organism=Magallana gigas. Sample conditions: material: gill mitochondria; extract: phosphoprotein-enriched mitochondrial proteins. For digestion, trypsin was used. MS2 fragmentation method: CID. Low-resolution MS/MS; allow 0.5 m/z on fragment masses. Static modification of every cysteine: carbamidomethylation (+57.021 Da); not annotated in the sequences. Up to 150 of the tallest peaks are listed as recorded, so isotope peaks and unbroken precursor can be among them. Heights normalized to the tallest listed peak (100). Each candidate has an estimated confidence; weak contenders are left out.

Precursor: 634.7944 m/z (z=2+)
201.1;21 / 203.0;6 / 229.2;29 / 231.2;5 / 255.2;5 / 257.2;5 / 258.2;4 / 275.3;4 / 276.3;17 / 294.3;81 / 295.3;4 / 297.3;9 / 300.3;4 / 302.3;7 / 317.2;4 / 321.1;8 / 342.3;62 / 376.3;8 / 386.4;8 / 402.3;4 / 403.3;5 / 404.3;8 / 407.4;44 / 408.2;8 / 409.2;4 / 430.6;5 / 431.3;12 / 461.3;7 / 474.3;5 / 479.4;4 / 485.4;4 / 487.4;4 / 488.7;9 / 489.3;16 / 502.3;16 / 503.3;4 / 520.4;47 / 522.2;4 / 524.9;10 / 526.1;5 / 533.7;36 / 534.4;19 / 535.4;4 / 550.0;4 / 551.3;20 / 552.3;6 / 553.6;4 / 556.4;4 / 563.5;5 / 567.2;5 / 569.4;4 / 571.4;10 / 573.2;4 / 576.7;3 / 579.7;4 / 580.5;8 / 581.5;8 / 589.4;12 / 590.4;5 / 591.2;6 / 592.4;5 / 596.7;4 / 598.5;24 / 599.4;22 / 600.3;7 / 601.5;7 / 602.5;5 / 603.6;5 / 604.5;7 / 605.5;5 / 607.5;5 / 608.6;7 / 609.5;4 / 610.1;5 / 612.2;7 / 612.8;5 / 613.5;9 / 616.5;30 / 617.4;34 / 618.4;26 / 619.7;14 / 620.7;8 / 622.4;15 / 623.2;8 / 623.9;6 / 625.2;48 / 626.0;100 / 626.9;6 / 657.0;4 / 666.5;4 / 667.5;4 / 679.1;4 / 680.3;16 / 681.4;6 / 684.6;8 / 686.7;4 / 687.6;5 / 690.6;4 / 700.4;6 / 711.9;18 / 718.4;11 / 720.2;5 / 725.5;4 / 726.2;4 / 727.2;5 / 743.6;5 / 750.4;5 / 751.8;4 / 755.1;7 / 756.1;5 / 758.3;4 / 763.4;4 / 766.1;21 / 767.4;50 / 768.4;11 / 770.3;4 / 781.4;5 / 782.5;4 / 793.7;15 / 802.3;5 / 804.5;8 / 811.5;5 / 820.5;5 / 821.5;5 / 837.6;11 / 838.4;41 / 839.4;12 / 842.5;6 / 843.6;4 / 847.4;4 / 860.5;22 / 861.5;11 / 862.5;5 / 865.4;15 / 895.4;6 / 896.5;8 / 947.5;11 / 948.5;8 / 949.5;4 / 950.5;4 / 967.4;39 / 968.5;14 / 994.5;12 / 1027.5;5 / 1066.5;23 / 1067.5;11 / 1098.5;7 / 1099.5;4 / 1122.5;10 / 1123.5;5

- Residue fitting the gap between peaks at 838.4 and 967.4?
  Peak-to-peak difference 129.0; matches glutamate (E), residue mass 129.0.

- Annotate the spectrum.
  203.0 b2, 257.2 y2-H2O, 403.3 a4, 404.3 y3, 431.3 b4, 502.3 b5, 503.3 b5 13C, 533.7 y9 2+, 551.3 y4, 552.3 y4 13C, 626.0 prec-H2O 2+, 680.3 y5, 681.4 y5 13C, 700.4 b7-H2O, 718.4 b7, 750.4 y6-NH3, 767.4 y6, 768.4 y6 13C, 838.4 y7, 839.4 y7 13C, 847.4 b8-H2O, 865.4 b8, 967.4 y8, 968.5 y8 13C, 994.5 b9, 1066.5 y9, 1067.5 y9 13C, 1122.5 b10, 1123.5 b10 13C

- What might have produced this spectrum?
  {"AMVEASEFEQK": "99%"}

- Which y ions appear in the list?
  y3, y4, y5, y6, y7, y8 and y9.

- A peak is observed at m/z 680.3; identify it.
  The m/z 680.3 peak is y5, meaning the last 5 residues (EFEQK), charge 1+.

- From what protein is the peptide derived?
  Ankyrin repeat and sterile alpha motif domain-containing protein 1B (A0A8W8NG89), residues 1632 to 1642 (other genes whose proteins hold it: 2).